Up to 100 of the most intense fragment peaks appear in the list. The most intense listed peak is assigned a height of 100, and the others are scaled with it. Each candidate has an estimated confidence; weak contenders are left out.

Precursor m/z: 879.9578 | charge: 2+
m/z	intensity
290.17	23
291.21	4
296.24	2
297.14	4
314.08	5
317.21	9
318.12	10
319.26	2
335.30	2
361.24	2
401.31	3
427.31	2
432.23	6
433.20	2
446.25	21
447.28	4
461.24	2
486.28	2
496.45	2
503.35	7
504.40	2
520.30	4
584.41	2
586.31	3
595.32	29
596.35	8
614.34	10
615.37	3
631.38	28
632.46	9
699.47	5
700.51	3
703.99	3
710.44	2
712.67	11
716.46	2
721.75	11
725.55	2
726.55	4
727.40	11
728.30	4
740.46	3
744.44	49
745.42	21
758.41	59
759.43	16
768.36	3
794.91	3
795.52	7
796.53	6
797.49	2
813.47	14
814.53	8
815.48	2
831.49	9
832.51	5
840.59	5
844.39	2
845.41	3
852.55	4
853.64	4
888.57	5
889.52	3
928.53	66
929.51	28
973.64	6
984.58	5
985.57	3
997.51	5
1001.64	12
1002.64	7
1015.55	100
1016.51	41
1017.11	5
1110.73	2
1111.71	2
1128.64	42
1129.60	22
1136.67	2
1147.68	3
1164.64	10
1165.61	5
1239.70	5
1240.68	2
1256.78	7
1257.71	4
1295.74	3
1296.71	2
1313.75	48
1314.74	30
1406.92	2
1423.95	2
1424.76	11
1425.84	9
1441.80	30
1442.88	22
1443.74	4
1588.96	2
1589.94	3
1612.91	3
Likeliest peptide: (cam)-LFQGQLSGLYYDGLK [0.70]
Precursor neutral mass: 1757.901 Da
Peak annotations: y3 317.21 | y4 432.23 | y5 595.32 | y6 758.41 | y8 928.53 | y9 1015.55 | y10 1128.64 | y11 1256.78 | y12 1313.75 | y13 1441.80 | y13²⁺ 721.75 | y14 1588.96 | y14²⁺ 794.91 | b2 318.12 | b3 446.25 | b4 503.35 | b5 631.38 | b6 744.44 | b7 831.49 | b8 888.57 | b9 1001.64 | b10 1164.64 | b14 1612.91 | y6-H2O 740.46 | y9-H2O 997.51 | y11-NH3 1239.70 | y12-H2O 1295.74 | b4-NH3 486.28 | b5-NH3 614.34 | b6-H2O 726.55 | b6-NH3 727.40 | b7-H2O 813.47 | b9-NH3 984.58 | b10-NH3 1147.68 | a2 290.17 | a6 716.46 | a10 1136.67 | b12-H2O or y13-NH3 1424.76 | y4 iso1 433.20 | b3 iso1 447.28 | b4 iso1 504.40 | y5 iso1 596.35 | b5-NH3 iso1 615.37 | b5 iso1 632.46 | b6-NH3 iso1 728.30 | b6 iso1 745.42 | y6 iso1 759.43 | b7 iso1 832.51 | b8 iso1 889.52 | y8 iso1 929.51 | b9-NH3 iso1 985.57 | b9 iso1 1002.64 | y9 iso1 1016.51 | y10 iso1 1129.60 | b10 iso1 1165.61 | y11-NH3 iso1 1240.68 | y11 iso1 1257.71 | y12 iso1 1314.74 | y13 iso1 1442.88

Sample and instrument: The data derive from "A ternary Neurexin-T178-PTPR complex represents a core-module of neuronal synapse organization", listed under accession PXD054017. Species in the dataset: Mus musculus and Rattus norvegicus. Conditions of this sample: material: brain membrane fraction; treatment: affinity purification with anti-NRX1-3; method: Orbitrap Elite, CID top10. Proteins were proteolysed with trypsin. Expect fragment mass errors of up to 0.5 m/z.